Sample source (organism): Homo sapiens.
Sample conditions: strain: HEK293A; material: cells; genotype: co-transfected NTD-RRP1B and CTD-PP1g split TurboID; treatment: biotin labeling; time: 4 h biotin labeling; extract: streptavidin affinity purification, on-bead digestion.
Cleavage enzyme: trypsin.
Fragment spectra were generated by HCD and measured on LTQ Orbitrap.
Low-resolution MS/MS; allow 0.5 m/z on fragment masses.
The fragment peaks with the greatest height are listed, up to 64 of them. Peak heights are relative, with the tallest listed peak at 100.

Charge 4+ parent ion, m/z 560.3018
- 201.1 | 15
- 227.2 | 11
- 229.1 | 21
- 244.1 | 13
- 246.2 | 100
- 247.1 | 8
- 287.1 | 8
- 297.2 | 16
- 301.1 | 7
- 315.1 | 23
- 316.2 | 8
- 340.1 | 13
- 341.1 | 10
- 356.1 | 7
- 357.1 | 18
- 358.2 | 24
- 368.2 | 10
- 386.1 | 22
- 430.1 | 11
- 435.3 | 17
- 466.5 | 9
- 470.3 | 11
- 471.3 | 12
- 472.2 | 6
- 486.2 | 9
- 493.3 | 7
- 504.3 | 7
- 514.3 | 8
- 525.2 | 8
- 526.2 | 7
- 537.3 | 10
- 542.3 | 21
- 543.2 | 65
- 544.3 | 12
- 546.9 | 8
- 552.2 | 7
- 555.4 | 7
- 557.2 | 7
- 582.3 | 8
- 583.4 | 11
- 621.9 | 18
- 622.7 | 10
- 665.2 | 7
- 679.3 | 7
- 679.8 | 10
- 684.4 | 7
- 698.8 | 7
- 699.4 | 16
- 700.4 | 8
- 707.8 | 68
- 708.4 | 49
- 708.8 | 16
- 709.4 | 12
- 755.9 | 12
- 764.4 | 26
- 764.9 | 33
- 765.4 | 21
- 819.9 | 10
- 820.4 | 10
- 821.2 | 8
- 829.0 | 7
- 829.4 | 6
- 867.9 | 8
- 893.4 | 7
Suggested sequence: LLQDLQLGDEEDARKRNPK
P(correct): 99%
Chemical formula: C94H160N30O33 | Calculated mass: 2237.1764 Da | Share of listed intensity explained: 23% | Cleavages seen: 11 of 18 | Protein's organism: Homo sapiens | Measured neutral mass: 2237.178 Da
Peaks accounted for: 707.8 [y12++] | 764.9 [y13++] | 358.2 [y3] | 621.9 [y10++] | 340.1 [y3-H2O] | 244.1 [y2] | 470.3 [b4] | 227.2 [b2] | 583.4 [b5] | 679.8 [y11++] | 514.3 [y4] | 557.2 [y9++]